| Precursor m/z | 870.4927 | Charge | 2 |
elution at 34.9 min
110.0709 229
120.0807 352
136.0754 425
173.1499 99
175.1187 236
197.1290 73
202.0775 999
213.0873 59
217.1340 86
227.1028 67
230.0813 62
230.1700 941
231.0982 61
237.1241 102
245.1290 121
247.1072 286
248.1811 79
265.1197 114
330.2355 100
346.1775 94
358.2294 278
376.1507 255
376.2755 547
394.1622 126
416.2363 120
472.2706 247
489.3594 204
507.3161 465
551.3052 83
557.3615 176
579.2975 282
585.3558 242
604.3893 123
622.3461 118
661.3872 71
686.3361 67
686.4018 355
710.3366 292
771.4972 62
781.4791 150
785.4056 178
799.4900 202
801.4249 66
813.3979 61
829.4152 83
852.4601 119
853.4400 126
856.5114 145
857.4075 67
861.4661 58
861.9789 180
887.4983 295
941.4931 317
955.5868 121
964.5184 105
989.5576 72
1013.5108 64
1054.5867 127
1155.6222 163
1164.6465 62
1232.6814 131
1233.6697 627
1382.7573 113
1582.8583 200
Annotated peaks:
ion	m/z
intact tag	230.1700
b9	1233.6697
y1	376.2755
y2	507.3161
immonium Y	136.0754
b4	686.4018
y6	941.4931
b1	358.2294
b2	472.2706
b3	585.3558
b5	799.4900
precursor-17^2	861.9789
y4	785.4056
a3	557.3615
y8	1155.6222
b5-18	781.4791
b6	856.5114
y7	1054.5867
b7	955.5868
y3	622.3461
y10	1382.7573
a1	330.2355
a5	771.4972
Best candidate: (+229.16)-QNITIGVYDMK(+229.16) (confident)
Chemical formula: C72[13C]8H132N16[15N]2O22S | Intensity explained: 50% | Bonds covered: 10 of 10 | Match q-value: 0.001 | Precursor neutral mass: 1738.971 Da

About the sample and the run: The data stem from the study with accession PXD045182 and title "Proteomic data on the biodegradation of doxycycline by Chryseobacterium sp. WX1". The specimen is from Chryseobacterium sp. P567. Proteins were cut into peptides with trypsin. Which instrument and fragmentation? Orbitrap Exploris 480 and HCD.